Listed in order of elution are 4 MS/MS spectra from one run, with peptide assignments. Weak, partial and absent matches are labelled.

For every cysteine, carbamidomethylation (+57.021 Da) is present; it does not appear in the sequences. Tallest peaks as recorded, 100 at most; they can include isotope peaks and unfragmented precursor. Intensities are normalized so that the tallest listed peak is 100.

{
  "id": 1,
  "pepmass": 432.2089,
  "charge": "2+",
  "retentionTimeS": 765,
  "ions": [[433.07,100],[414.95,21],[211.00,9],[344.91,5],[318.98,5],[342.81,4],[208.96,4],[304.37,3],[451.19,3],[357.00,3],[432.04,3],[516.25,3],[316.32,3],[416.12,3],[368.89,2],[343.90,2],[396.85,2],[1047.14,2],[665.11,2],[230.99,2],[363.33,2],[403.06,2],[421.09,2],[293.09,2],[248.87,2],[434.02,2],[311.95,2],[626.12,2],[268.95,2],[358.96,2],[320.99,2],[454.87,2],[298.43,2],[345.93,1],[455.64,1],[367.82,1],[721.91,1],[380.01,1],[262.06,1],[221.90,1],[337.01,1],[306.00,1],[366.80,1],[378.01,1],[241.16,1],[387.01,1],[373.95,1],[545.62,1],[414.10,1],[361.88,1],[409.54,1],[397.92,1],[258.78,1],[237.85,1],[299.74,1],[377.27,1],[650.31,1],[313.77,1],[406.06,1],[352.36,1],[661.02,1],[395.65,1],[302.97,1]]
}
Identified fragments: no assignments
Candidate: unidentified

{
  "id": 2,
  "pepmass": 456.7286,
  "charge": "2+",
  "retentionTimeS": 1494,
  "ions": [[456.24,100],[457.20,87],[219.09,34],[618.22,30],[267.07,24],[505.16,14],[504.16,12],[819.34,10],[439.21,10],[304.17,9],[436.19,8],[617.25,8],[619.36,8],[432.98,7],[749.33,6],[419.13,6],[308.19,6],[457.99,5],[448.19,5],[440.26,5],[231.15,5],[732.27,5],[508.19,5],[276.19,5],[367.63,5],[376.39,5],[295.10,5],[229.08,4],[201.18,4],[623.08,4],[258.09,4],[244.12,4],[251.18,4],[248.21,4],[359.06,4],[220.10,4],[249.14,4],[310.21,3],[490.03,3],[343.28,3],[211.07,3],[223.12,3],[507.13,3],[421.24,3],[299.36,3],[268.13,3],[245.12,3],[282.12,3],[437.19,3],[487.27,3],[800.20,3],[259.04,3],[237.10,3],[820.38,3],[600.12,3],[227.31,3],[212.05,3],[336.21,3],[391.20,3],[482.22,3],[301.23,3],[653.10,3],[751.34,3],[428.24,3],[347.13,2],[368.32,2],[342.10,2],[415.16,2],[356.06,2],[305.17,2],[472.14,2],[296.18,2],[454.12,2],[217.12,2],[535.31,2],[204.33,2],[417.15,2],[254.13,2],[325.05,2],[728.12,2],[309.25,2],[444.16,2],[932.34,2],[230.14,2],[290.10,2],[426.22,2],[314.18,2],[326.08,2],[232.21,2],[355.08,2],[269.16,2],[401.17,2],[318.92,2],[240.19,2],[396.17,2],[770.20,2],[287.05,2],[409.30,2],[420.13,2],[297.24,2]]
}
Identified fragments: 276.19 [y2] | 347.13 [y3] | 505.16 [y5] | 618.22 [y6] | 749.33 [y7] | 295.10 [b2] | 258.09 [y2-H2O] | 732.27 [y7-NH3] | 267.07 [a2] | 619.36 [y6 iso1]
Candidate: YMLGTAEK
How sure: 95%
Could also be: -

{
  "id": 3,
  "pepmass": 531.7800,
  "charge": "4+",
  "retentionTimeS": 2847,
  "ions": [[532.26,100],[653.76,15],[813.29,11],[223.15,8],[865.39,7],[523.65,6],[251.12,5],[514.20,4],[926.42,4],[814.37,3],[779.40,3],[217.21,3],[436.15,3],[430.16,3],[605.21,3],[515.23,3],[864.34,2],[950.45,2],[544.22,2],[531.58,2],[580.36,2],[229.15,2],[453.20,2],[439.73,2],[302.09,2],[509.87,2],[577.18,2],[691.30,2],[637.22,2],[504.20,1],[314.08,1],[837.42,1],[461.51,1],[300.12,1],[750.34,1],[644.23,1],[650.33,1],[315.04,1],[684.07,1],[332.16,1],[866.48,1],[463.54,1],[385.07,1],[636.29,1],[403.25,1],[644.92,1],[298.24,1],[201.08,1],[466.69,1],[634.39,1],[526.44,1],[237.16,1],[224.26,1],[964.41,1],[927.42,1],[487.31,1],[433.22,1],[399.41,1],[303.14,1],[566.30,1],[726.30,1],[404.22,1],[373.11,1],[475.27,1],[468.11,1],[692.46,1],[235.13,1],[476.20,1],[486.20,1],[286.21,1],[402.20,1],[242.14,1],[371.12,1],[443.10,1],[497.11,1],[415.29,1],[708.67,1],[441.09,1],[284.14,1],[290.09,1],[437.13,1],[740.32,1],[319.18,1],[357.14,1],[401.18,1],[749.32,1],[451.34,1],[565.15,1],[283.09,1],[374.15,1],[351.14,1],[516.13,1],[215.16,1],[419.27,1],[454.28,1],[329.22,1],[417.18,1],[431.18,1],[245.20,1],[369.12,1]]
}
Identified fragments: no assignments
Candidate: no peptide assigned

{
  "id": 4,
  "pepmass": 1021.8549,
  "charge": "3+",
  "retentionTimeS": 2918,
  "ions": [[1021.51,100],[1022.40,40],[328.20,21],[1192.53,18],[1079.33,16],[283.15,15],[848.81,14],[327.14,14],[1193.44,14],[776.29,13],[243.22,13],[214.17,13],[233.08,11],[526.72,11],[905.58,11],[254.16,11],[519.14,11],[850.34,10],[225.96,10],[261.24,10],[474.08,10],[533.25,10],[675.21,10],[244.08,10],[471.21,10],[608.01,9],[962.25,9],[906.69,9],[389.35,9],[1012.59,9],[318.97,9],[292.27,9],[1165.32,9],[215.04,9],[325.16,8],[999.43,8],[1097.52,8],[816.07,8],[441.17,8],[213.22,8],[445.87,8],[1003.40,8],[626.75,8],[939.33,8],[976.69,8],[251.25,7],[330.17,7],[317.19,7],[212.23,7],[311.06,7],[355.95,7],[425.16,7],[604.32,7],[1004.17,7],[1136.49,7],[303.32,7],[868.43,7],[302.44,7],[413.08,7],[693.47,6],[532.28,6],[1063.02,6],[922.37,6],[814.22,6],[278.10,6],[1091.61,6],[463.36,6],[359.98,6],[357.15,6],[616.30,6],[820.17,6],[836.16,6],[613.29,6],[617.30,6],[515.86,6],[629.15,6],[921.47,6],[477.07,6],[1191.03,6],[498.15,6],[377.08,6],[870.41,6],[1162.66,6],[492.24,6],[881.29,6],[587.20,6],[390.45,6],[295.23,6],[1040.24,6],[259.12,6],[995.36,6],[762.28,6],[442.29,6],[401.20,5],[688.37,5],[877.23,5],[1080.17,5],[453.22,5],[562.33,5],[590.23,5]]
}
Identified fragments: no assignments
Candidate: none found

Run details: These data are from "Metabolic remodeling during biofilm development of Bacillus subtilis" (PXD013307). Sample origin: Bacillus subtilis subsp. subtilis NCIB 3610 = ATCC 6051 = DSM 10. Conditions of this sample: strain: NCIB 3610; material: pellicle biofilm cells; time: 28 h. Digest: trypsin. Fragmentation = HCD. Low-resolution MS/MS; allow 0.5 m/z on fragment masses.